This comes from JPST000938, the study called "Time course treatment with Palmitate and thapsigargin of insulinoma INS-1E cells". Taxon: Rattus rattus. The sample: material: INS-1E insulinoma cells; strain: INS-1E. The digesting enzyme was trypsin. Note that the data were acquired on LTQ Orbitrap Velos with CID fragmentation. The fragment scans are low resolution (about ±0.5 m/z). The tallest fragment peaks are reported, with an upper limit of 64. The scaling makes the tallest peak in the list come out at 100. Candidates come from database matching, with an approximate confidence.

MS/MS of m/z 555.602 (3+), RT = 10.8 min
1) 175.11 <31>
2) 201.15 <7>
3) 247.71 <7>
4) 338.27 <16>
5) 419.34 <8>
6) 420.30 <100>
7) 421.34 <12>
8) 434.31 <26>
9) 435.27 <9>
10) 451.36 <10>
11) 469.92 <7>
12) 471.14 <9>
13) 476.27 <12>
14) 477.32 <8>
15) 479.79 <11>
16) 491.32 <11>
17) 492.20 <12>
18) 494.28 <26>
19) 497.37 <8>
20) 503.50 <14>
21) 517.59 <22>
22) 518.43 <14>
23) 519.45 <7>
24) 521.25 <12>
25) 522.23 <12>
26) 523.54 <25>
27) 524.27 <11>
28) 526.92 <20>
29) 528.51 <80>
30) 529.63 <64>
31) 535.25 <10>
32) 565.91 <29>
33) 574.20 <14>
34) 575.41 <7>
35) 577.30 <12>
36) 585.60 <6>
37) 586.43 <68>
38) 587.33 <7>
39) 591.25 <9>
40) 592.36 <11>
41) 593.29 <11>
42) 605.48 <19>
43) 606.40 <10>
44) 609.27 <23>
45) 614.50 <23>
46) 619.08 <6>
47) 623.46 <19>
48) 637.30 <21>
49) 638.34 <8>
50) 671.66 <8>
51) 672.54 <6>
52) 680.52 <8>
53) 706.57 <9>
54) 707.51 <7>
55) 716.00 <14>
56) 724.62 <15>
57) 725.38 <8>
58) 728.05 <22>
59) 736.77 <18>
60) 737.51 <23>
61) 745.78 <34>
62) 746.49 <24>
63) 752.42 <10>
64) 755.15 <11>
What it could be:
  [iTRAQ8plex]-DDYSRDDYRR, 98%
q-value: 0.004 | Source protein: Eukaryotic translation initiation factor 4B (Eif4b, Q5RKG9) | Protein positions: 314-323 | Measured neutral mass: 1663.784 Da | Residues the ladder does not order: Y3-R5, Y8-R9
Assignments: 175.11: y1 | 247.71: y3(2+) | 420.30: b1 | 421.34: b1 13C | 471.14: b5(2+) | 476.27: y3-H2O | 494.28: y3 | 528.51: b6(2+) | 535.25: b2 | 565.91: y8(2+) | 586.43: b7(2+) | 591.25: y4-H2O | 609.27: y4 | 623.46: y9(2+) | 745.78: b9(2+)